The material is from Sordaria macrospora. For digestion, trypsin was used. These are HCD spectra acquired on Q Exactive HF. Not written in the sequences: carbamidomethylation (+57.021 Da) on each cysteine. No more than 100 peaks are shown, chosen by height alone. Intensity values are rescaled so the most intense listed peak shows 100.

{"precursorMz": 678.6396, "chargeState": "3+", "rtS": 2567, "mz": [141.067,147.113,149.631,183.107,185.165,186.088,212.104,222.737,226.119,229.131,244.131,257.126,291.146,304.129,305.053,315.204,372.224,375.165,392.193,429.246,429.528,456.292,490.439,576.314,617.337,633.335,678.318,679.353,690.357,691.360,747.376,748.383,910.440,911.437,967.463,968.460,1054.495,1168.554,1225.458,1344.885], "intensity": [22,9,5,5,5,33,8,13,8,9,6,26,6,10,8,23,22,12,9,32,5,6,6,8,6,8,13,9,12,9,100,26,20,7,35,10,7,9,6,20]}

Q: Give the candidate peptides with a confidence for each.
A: GGAAYGGGFQNSGYGGGFGGPAK [0.99]

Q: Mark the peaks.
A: 147.11 y1, 186.09 b3, 212.10 int(GGP), 226.12 int(GPA), 229.13 a4, 257.13 b4, 315.20 y3, 372.22 y4, 429.25 y5, 576.31 y6, 633.34 y7, 690.36 y8, 691.36 y8 13C, 747.38 y9, 748.38 y9 13C, 910.44 y10, 911.44 y10 13C, 967.46 y11, 968.46 y11 13C, 1054.50 y12

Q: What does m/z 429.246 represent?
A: For m/z 429.246, the assignment is y5: the last 5 residues (GGPAK), charge 1+.

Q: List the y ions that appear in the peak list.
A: y1, y3, y4, y5, y6, y7, y8, y9, y10, y11 and y12.